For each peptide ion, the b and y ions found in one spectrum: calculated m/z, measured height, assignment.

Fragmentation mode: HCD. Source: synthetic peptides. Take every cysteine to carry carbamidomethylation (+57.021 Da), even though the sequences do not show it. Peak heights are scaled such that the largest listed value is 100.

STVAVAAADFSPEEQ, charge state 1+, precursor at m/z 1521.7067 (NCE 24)
[1375.638]=30.2 = b14, [1246.595]=5.3 = b13, [1234.559]=8.6 = y12, [1163.521]=13.9 = y11
[1064.453]=30.0 = y10, [1020.500]=100.0 = b11, [993.416]=25.9 = y9, [933.468]=44.2 = b10
[922.379]=31.3 = y8, [851.342]=20.3 = y7, [786.399]=43.6 = b9, [736.315]=13.1 = y6
[671.372]=22.5 = b8, [600.335]=20.2 = b7, [589.246]=31.7 = y5, [529.298]=12.9 = b6
[502.214]=64.0 = y4, [458.261]=6.7 = b5, [359.193]=3.8 = b4

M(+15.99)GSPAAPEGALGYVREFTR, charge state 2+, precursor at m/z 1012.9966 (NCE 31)
[1565.807]=9.9 = y14, [1494.770]=34.4 = y13, [1268.675]=26.2 = y11, [1027.532]=7.4 = y8
[939.479]=37.0 = y18 2+, [910.968]=21.9 = y17 2+, [867.452]=81.6 = y16 2+, [807.447]=8.1 = y6
[783.407]=24.6 = y14 2+, [757.319]=7.0 = b8, [747.889]=49.5 = y13 2+, [634.841]=100.0 = y11 2+
[552.278]=19.2 = y4, [531.223]=28.3 = b6, [460.186]=16.1 = b5, [423.235]=34.3 = y3
[292.096]=17.1 = b3, [205.064]=40.1 = b2, [175.119]=48.0 = y1

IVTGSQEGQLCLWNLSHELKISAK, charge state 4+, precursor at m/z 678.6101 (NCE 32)
[1538.869]=3.8 = y13, [1425.785]=7.7 = y12, [1239.706]=12.3 = y11, [1199.613]=8.8 = y21 2+
[1125.663]=10.3 = y10, [1063.557]=34.6 = y18 2+, [1012.579]=21.7 = y9, [999.035]=58.3 = y17 2+
[970.525]=18.6 = y16 2+, [925.547]=12.3 = y8, [906.495]=64.4 = y15 2+, [900.442]=18.0 = b9
[849.953]=100.0 = y14 2+, [833.760]=13.6 = y22 3+, [781.070]=3.5 = y20 3+, [772.384]=8.7 = b8
[769.938]=58.7 = y13 2+, [715.362]=8.1 = b7, [713.396]=74.2 = y12 2+, [659.445]=10.7 = y6
[620.356]=35.8 = y11 2+, [604.666]=4.7 = y15 3+, [586.320]=10.0 = b6, [566.971]=4.9 = y14 3+
[563.335]=14.1 = y10 2+, [546.361]=12.0 = y5, [506.793]=10.5 = y9 2+, [463.277]=7.4 = y8 2+
[458.261]=3.0 = b5, [418.266]=20.8 = y4, [371.229]=3.1 = b4, [314.207]=8.1 = b3
[305.182]=36.3 = y3, [218.150]=9.9 = y2, [213.160]=78.8 = b2, [147.113]=16.4 = y1

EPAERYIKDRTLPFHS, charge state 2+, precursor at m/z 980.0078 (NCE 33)
[1376.732]=4.0 = y11, [1213.669]=4.2 = y10, [1102.553]=16.9 = b9, [927.487]=31.0 = b15 2+
[915.487]=100.0 = y15 2+, [858.957]=5.1 = b14 2+, [857.463]=25.0 = y7, [766.920]=15.9 = y12 2+
[736.896]=3.3 = b12 2+, [487.230]=15.7 = y4, [243.109]=15.9 = y2

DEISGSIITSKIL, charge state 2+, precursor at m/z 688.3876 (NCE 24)
[1244.673]=9.8 = b12, [1131.589]=30.5 = b11, [1018.614]=74.0 = y10, [1003.494]=8.5 = b10
[931.582]=26.1 = y9, [916.462]=12.8 = b9, [874.561]=8.0 = y8, [815.415]=26.0 = b8
[787.529]=11.5 = y7, [702.330]=18.4 = b7, [674.445]=38.8 = y6, [630.874]=1.5 = y12 2+
[622.840]=19.3 = b12 2+, [589.246]=12.8 = b6, [561.361]=41.9 = y5, [502.214]=2.5 = b5
[460.313]=18.1 = y4, [445.193]=22.4 = b4, [373.281]=10.4 = y3, [358.161]=46.5 = b3
[245.186]=31.2 = y2, [245.077]=100.0 = b2, [132.102]=12.4 = y1

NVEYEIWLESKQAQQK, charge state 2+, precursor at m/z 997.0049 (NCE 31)
[1779.891]=10.9 = y14, [1650.849]=15.8 = y13, [1590.780]=3.4 = b13, [1487.785]=27.3 = y12
[1358.743]=35.0 = y11, [1245.659]=100.0 = y10, [1176.557]=4.5 = b9, [1059.579]=63.2 = y9
[1047.515]=8.0 = b8, [946.495]=48.2 = y8, [934.430]=12.4 = b7, [890.449]=16.1 = y14 2+
[825.928]=12.1 = y13 2+, [817.453]=46.2 = y7, [748.351]=20.5 = b6, [744.396]=5.7 = y12 2+
[679.875]=7.1 = y11 2+, [635.267]=41.2 = b5, [623.333]=4.8 = y10 2+, [602.326]=15.6 = y5
[506.225]=20.1 = b4, [474.267]=20.5 = y4, [403.230]=5.8 = y3, [343.161]=67.9 = b3
[275.171]=10.1 = y2, [214.119]=63.6 = b2, [147.113]=8.5 = y1